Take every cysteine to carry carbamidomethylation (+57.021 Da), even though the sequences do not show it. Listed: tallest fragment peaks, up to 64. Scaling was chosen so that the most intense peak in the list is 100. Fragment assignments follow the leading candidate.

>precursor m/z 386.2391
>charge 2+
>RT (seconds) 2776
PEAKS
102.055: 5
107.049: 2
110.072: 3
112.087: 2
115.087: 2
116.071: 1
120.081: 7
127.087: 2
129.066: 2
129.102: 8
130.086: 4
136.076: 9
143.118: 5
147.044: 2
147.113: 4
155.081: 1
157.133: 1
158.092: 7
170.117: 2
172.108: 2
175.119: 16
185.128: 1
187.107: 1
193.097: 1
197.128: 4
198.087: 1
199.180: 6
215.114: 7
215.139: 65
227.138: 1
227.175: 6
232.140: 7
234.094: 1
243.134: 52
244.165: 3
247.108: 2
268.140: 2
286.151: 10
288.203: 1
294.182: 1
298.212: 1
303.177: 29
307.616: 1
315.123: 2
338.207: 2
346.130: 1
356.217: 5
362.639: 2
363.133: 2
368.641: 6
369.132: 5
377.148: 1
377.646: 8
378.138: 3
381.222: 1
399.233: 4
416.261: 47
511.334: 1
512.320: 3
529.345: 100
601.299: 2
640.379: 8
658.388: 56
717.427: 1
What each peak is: 102.06: imm(E) | 112.09: imm(R-NH3) | 129.07: int AG | 157.13: int LA-CO | 158.09: y1-NH3 | 175.12: y1 | 185.13: int LA | 199.18: int IL-CO | 215.11: y2-NH3 | 215.14: a2 | 227.18: int IL | 232.14: y2 | 243.13: b2 | 286.15: y3-NH3 | 298.21: int ILA | 303.18: y3 | 338.21: b3-H2O | 356.22: b3 | 399.23: y4-NH3 | 416.26: y4 | 512.32: y5-NH3 | 529.35: y5 | 640.38: y6-H2O | 658.39: y6
Top hit: IEILAGR
Assignment confidence: 0.99
Alternatives: none close
PTMs: none
Calculated mass: 770.4650 Da
Error: -1.8 ppm
Backbone bonds with an ion: 6 of 6
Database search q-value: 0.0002
Stretches of unproven order: none

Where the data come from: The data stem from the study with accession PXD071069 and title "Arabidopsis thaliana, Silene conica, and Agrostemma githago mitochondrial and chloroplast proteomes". The sample: organism: Arabidopsis thaliana; strain: Col-0; material: purified chloroplasts from rosette leaves; time: about 9 weeks after sowing; medium: potting mix, short day (10 h light); extract: PreOmics iST lysis, S-trap tryptic digest. enzyme=trypsin. Mass spectrometer Q Exactive HF, fragmentation HCD.